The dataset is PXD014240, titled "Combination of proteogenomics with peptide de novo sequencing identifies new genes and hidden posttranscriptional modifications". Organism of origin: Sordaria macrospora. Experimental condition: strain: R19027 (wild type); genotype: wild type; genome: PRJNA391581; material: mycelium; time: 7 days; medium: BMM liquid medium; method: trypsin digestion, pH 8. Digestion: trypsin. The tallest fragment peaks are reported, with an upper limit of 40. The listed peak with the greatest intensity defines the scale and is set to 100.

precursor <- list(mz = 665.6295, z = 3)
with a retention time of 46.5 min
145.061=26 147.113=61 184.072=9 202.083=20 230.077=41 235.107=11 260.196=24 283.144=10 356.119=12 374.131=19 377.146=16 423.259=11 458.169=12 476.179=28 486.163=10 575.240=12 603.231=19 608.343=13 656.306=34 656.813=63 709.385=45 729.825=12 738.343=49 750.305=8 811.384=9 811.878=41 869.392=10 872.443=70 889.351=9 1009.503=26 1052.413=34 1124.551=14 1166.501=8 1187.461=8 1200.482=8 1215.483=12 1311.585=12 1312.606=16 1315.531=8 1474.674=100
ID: GSNDFYGMNHYTANYIK
Posterior probability: 0.99
Alternative assignments: none in contention
Bonds covered: 11 of 16
Precursor neutral mass: 1993.867 Da
Marked peaks: [(145.061, "b2"), (147.113, "y1"), (184.072, "int. SN-H2O"), (202.083, "int. SN"), (230.077, "int. ND"), (260.196, "y2"), (356.119, "b4-H2O"), (374.131, "b4"), (377.146, "int. NDF"), (423.259, "y3"), (608.343, "y5"), (656.306, "y11^2"), (709.385, "y6"), (811.384, "y13^2"), (872.443, "y7"), (1009.503, "y8"), (1474.674, "y12")]